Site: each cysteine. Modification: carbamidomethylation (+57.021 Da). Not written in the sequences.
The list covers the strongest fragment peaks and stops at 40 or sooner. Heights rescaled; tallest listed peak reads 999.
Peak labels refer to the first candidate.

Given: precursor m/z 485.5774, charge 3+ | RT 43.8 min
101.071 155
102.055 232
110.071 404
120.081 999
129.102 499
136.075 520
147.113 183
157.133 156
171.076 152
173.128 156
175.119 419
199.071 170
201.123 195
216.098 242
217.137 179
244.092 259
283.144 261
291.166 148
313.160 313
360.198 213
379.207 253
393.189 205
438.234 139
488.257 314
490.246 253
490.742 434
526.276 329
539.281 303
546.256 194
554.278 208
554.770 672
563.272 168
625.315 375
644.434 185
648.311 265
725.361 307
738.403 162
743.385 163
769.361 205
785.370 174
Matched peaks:
y1 +R	175.119
y3 +GQ	360.198
y4 +Q	488.257
y5 +H	625.315
y5++	313.160
y6 +L	738.403
y8-NH3++	490.742
y9-NH3++	554.770
b2-H2O	199.071
a1	102.055
internal LHQ	379.207
imm. Q	101.071
imm. H	110.071
Likeliest peptide: ESLQQMLHQGQR
Certainty: secure, 99%
Competing matches: -
Modified residues: none
Molecular formula: C59H99N21O20S
Theoretical neutral mass: 1453.7096 Da
Mass error: +0.5 ppm
Bonds covered: 5 of 11
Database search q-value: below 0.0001
Order taken from the database: E1-M6, G10-Q11

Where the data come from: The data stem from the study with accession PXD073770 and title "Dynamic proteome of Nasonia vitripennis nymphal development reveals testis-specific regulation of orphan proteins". The biological source of the sample is Nasonia vitripennis. Digestion was done with trypsin. Analysis was carried out on Q Exactive HF.